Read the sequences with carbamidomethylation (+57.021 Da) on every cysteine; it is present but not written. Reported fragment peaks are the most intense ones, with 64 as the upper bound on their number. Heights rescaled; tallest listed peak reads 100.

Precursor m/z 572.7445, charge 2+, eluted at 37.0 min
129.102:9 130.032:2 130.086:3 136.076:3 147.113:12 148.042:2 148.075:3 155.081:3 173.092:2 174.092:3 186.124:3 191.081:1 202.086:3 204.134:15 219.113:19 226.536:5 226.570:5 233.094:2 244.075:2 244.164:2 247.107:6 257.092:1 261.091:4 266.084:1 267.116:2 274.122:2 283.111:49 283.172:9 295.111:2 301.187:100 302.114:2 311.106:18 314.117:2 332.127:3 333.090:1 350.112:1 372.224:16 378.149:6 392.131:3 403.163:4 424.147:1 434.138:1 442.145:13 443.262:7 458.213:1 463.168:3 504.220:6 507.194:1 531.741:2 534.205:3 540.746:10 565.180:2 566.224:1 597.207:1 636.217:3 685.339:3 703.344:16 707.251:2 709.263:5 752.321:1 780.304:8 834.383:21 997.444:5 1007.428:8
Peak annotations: 147.113 = y(1) +K | 204.134 = y(2) +G | 301.187 = y(3) +P | 372.224 = y(4) +A | 443.262 = y(5) +A | 703.344 = y(7) +EM | 834.383 = y(8) +M | 997.444 = y(9) +Y | 311.106 = b(2) +M(ox)Y | 442.145 = b(3) +M | 129.102 = y(1)-H2O | 130.086 = y(1)-NH3 | 186.124 = y(2)-H2O | 685.339 = y(7)-H2O | 247.107 = b(2)-CH4SO | 378.149 = b(3)-CH4SO | 709.263 = b(6)-CH4SO | 780.304 = b(7)-CH4SO | 283.111 = a(2) | 540.746 = parent-CH4SO²⁺ | 155.081 = internal PG | 233.094 = internal ME-CO | 261.091 = internal ME | 267.116 = internal YM-CO | 274.122 = internal MAA | 295.111 = internal YM | 314.117 = internal EMA-H2O | 332.127 = internal EMA | 392.131 = internal MEM | 403.163 = internal EMAA | 463.168 = internal MEMA | 136.076 = imm. Y
Call: M(ox)YMEMAAPGK (confidence 99%)
PTMs: oxidation on M1
Elemental formula: C48H77N11O15S3
Error: -1.6 ppm
Neutral mass: 1143.474 Da
Residues whose order the peaks leave open: E4-M5

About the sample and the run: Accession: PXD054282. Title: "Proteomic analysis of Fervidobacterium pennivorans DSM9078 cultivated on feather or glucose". Species: Fervidobacterium pennivorans DSM 9078. Recorded for this sample: strain: DSM 9078; genome: CP003260. The digest was prepared with trypsin. The instrument in this experiment was Orbitrap Exploris 480.